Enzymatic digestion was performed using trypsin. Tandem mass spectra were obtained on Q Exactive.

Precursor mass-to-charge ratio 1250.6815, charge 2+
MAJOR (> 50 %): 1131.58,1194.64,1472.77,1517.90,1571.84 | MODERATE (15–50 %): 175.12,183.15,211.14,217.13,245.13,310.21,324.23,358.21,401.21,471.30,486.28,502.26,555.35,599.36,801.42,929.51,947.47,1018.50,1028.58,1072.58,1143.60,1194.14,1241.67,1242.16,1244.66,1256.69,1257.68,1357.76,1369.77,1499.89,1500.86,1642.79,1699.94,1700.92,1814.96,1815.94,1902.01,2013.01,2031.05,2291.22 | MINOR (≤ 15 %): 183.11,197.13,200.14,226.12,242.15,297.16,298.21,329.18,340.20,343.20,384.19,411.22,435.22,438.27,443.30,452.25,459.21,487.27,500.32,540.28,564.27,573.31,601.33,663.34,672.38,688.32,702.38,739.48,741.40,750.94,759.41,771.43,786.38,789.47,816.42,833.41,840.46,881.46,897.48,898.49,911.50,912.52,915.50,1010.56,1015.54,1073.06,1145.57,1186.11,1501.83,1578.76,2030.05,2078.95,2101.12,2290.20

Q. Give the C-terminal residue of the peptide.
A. Arginine, i.e. R.

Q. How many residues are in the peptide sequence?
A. Length: 22 residues.

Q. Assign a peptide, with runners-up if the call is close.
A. {"IPFLQSDKVDLILANMTVTPER": "99%"}

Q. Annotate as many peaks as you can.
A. [(1472.77, "y13"), (1131.58, "y10"), (1571.84, "y14"), (1194.64, "y21^2 13C"), (1357.76, "y12"), (1018.50, "y9"), (358.21, "b3"), (1902.01, "y17"), (1242.16, "p-NH3^2"), (1244.66, "y11"), (502.26, "y4"), (1699.94, "y15"), (211.14, "b2"), (245.13, "internal PF"), (401.21, "y3"), (1194.14, "y21^2"), (947.47, "y8"), (929.51, "b8"), (1028.58, "b9"), (801.42, "b7"), (1143.60, "b10"), (599.36, "b5"), (1241.67, "p-H2O^2"), (1814.96, "y16"), (1257.68, "b11 13C"), (175.12, "y1"), (1256.69, "b11"), (183.15, "a2"), (2013.01, "y18-NH3"), (1369.77, "b12"), (217.13, "internal PF-CO"), (471.30, "b4"), (702.38, "y6"), (384.19, "y3-NH3"), (833.41, "y7"), (1010.56, "b9-H2O"), (242.15, "internal LQ"), (2290.20, "y20"), (443.30, "a4"), (2030.05, "y18"), (1015.54, "y18^2"), (601.33, "y5"), (298.21, "internal ILA"), (911.50, "b8-H2O"), (340.20, "b3-H2O"), (343.20, "internal DKV"), (329.18, "internal LQS")]

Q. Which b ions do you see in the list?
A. b2, b3, b4, b5, b7, b8, b9, b10, b11 and b12.